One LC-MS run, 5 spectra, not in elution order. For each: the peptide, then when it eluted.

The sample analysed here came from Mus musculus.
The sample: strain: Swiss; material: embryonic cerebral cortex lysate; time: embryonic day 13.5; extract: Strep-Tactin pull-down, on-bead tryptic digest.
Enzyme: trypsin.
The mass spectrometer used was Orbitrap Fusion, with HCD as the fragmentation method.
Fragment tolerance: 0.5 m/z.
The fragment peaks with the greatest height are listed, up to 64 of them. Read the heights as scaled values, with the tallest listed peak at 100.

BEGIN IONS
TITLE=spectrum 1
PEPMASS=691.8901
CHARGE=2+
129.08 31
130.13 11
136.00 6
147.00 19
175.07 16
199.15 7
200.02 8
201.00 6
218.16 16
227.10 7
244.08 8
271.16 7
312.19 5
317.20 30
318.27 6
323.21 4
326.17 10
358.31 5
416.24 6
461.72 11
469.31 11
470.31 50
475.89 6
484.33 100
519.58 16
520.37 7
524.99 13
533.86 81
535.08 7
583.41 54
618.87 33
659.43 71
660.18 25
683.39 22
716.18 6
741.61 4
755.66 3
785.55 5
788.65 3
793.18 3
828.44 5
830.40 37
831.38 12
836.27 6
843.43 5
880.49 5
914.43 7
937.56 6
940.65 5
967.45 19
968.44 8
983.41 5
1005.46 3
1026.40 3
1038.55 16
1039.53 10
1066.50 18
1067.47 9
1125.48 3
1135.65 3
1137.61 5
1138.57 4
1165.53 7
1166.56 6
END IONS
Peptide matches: {"MRIFAPNHVVAK": "very high, 99%"}
Assigned peaks:
y1-18 129.08
y1 147.00
y2-18 200.02
y2 218.16
b2-17 271.16
y3 317.20
y4 416.24
b8^2 484.33
b9^2 533.86
b10^2 583.41
b11^2 618.87
b7 830.40
b7 M+1 831.38
b8 967.45
b8 M+1 968.44
a9 1038.55
b9 1066.50
b9 M+1 1067.47
a10 1137.61
b10 1165.53
b10 M+1 1166.56
Retention time: 18.0 min

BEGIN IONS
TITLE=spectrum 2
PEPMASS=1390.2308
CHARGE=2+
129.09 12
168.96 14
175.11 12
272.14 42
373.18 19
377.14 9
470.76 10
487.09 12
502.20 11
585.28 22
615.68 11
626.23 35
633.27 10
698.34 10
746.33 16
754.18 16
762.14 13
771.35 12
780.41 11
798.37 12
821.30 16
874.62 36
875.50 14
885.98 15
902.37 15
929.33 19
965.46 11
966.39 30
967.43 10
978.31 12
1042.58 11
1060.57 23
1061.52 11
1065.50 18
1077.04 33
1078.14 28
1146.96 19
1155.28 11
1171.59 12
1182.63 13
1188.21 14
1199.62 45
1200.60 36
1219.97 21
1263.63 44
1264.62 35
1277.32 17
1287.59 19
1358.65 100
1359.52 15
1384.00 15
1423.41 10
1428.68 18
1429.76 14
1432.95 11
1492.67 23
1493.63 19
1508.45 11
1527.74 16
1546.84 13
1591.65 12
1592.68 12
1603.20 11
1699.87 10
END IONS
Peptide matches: {"LLDFGSLSNLQVTQPTVGM(+15.99)NFKTPR": "very high, 99%"}
Assigned peaks:
y1 175.11
y2 272.14
y3 373.18
b6 633.27
b7 746.33
y8 966.39
y8 M+1 967.43
b10-18 1042.58
b10 1060.57
b10 M+1 1061.52
y9 1065.50
b11-17 1171.59
y11 1263.63
y11 M+1 1264.62
y23^2 1277.32
b12 1287.59
y13 1492.67
y13 M+1 1493.63
y14 1591.65
y14 M+1 1592.68
Retention time: 81.9 min

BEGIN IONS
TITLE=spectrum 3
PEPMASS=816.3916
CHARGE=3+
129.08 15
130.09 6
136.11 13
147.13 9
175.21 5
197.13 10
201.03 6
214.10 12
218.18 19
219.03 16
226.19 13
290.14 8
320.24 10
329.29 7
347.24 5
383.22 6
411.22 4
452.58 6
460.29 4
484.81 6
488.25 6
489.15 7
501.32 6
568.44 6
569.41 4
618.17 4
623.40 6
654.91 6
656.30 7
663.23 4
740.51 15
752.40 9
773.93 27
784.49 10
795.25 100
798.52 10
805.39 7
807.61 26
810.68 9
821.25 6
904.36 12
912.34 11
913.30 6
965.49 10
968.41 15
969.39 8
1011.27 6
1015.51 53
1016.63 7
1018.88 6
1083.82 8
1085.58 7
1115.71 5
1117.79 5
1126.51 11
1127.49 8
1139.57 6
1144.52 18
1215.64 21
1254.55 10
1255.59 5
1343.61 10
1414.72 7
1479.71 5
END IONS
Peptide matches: {"GRPVTM(+15.99)YM(+15.99)PKDQVDSYSLEAK": "very high, 99%"}
Assigned peaks:
y1-18 129.08
Y immonium 136.11
y1 147.13
b2-17 197.13
y2-17 201.03
b2 214.10
y2 218.18
y3 347.24
b7^2 411.22
y4 460.29
b8^2 484.81
b11^2 654.91
y13^2 740.51
prec-18^3 810.68
b7 821.25
y8 912.34
y8 M+1 913.30
b8 968.41
b8 M+1 969.39
b19^2 1115.71
y19^2 1117.79
y10 1139.57
y11 1254.55
y11 M+1 1255.59
y13 1479.71
Retention time: 31.1 min

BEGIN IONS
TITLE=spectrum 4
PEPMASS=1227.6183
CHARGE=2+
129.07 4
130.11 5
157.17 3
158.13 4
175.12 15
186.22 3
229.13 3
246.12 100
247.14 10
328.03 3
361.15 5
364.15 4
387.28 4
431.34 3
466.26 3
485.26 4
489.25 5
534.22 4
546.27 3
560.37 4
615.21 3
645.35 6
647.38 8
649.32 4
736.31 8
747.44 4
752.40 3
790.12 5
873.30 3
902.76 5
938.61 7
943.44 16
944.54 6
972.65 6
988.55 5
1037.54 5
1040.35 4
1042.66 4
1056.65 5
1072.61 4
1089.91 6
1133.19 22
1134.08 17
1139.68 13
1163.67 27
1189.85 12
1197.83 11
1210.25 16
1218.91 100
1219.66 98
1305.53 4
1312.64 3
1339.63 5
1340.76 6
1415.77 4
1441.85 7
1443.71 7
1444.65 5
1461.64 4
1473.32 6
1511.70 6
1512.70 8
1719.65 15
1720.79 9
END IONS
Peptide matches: {"EFSLAGGIWHGRAEGLQVGQDAR": "very high, 99%"}
Assigned peaks:
y1-18 157.17
y1-17 158.13
y1 175.12
y2-17 229.13
y2 246.12
y3 361.15
b3 364.15
y4 489.25
y5 546.27
y6 645.35
b12-18^2 647.38
y9 or b9-18 943.44
y10 1072.61
prec-18^2 1218.91
y13-17 1339.63
b14 1511.70
Retention time: 55.4 min

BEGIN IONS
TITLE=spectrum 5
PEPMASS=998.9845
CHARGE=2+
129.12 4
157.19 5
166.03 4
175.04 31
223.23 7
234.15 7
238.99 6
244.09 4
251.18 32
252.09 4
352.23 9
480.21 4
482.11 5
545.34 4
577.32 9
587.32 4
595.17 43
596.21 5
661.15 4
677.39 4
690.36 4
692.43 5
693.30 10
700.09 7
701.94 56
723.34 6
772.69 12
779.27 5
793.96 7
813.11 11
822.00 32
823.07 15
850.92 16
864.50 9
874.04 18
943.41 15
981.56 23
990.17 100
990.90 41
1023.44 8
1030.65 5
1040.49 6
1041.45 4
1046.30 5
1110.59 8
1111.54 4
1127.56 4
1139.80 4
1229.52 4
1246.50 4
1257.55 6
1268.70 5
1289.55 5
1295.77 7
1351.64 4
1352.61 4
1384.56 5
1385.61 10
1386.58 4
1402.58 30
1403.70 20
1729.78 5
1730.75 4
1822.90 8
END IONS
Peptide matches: {"LHTQDQFSPFSFSSGRR": "very high, 99%"}
Assigned peaks:
y1 175.04
a2 223.23
b2 251.18
b3 352.23
b4 480.21
y5-17 545.34
b5-18 577.32
b5 595.17
b5 M+1 596.21
y6-17 692.43
y12-18^2 or y12-17^2 693.30
y12^2 701.94
b6 723.34
y7-17 779.27
y15^2 874.04
y8 943.41
prec-18^2 990.17
prec-17^2 990.90
y9-17 1023.44
y9 1040.49
y9 M+1 1041.45
y10-17 1110.59
y10-17 M+1 1111.54
y10 1127.56
y11-17 1257.55
y12-18 1384.56
y12-17 1385.61
y12-17 M+1 1386.58
y12 1402.58
y12 M+1 1403.70
y15-17 1729.78
y15-17 M+1 1730.75
b16 1822.90
Retention time: 35.6 min